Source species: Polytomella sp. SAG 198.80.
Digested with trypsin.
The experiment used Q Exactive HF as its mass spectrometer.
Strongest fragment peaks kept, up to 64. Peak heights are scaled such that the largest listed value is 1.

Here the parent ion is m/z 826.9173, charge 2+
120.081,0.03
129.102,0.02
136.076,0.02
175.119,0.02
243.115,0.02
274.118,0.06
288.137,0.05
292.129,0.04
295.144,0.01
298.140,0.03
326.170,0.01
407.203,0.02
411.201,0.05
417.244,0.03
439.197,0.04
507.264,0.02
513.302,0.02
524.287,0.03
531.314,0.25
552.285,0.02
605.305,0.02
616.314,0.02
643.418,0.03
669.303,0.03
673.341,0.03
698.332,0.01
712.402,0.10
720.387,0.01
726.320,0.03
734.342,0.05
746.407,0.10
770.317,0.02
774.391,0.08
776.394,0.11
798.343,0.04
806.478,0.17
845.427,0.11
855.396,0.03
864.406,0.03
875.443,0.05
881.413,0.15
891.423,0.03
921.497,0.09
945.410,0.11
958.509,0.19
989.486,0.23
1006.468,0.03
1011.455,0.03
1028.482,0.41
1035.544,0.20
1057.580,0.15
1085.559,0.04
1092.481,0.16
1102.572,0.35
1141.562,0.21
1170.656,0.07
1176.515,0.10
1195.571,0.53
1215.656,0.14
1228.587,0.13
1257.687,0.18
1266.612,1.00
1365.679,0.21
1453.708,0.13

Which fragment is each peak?
  175.119 y_1
  417.244 y_3
  643.418 y_5
  806.478 y_6
  921.497 y_7
  1035.544 y_8
  1195.571 y_9
  1266.612 y_10
  1365.679 y_11
  288.137 b_3
  513.302 y_4-17
  129.102 a_2
  136.076 immonium Y

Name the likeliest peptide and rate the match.
VGMVAC(+57.02)NDYLLLER [90%]

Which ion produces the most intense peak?
The ion y_10 accounts for m/z 1266.612: the last 10 residues (ACNDYLLLER), charge 1+.

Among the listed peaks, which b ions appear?
b3.